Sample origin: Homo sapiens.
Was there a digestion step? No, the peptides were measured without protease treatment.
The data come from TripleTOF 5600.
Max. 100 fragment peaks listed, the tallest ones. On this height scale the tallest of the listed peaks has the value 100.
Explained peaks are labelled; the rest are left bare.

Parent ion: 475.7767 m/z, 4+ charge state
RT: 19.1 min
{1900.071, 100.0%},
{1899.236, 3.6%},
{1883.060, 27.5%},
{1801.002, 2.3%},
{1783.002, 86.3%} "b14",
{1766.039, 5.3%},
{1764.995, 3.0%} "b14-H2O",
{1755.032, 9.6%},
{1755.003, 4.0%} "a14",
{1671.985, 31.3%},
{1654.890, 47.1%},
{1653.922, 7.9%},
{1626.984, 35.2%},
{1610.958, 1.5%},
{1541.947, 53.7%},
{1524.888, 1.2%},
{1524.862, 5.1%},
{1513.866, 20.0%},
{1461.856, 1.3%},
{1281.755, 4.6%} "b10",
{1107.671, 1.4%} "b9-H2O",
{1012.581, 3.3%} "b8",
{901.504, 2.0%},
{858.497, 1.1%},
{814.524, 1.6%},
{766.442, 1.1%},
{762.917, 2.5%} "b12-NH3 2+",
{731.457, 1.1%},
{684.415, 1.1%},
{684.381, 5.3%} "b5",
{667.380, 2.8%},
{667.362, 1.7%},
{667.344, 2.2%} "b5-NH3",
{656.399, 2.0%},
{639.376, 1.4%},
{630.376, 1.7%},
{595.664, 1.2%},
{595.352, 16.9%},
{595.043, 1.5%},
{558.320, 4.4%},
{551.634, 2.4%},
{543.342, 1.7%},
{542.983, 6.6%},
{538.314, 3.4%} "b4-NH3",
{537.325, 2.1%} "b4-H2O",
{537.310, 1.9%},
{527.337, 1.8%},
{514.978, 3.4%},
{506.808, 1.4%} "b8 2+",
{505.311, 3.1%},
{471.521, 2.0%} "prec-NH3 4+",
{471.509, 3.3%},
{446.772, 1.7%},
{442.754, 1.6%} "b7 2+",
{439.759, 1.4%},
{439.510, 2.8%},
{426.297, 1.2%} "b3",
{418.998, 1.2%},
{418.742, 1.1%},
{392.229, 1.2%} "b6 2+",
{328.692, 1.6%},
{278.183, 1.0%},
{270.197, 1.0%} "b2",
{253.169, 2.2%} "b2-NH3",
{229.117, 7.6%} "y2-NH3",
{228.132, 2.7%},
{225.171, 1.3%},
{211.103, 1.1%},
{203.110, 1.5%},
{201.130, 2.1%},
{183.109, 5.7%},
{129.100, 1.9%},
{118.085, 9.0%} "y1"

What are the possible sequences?
RLREEVTKLRMELQV (0.99)